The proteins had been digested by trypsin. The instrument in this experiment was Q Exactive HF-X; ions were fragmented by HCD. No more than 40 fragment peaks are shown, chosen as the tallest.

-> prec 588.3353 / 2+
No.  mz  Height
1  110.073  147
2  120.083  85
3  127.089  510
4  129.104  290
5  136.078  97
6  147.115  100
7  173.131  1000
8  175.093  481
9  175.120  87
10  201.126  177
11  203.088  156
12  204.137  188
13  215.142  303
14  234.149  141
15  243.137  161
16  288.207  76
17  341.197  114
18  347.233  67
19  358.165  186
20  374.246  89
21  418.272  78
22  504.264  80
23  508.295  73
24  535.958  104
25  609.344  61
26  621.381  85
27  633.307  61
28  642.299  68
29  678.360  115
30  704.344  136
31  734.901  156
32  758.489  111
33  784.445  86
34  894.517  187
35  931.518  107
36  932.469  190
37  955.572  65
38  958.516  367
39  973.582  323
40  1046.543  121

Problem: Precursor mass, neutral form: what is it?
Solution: 1174.656 Da, obtained as 2 × (m/z − 1.00728).

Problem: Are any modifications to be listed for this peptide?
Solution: No, none to report.

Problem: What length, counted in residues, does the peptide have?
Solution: It contains 13 residues.

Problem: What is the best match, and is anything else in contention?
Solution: AMGGTGLGLAISK
Match probability: 0.99
Other possibilities: -

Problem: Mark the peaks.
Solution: 175.093 -> a2; 973.582 -> y11; 129.104 -> y1-H2O; 203.088 -> b2; 234.149 -> y2; 758.489 -> y8; 147.115 -> y1; 418.272 -> y4; 347.233 -> y3; 955.572 -> y11-H2O

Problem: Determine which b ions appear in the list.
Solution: b2.